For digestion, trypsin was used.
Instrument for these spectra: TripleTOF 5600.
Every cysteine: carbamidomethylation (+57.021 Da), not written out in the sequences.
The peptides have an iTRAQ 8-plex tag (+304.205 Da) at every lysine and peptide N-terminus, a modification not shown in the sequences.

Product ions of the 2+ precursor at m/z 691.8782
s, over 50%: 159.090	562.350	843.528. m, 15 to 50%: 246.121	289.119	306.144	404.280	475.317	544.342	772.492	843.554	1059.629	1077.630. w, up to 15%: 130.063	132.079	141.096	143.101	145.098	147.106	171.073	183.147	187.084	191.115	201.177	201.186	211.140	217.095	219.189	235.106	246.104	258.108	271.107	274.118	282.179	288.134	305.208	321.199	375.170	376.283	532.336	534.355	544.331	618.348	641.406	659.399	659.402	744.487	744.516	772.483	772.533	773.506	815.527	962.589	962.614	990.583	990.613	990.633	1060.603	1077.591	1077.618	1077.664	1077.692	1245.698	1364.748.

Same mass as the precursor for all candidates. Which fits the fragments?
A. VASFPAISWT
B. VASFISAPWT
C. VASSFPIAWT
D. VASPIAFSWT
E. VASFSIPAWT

The peptide is VASPIAFSWT (D).

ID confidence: 0.99
Annotation:
159.090 immonium W
217.095 internal-FS-H2O
235.106 internal-FS
246.121 internal-SW-CO
274.118 internal-SW
282.179 internal-PIA
288.134 y2-H2O+
306.144 y2+
375.170 y3-H2O+
376.283 a1+
404.280 b1+
475.317 b2+
534.355 a3+
544.342 b3-H2O+
562.350 b3+
659.402 b4+
744.487 a5+
772.483 b5+
815.527 a6+
843.528 b6+
990.583 b7+
1077.630 b8+
1245.698 b9-H2O+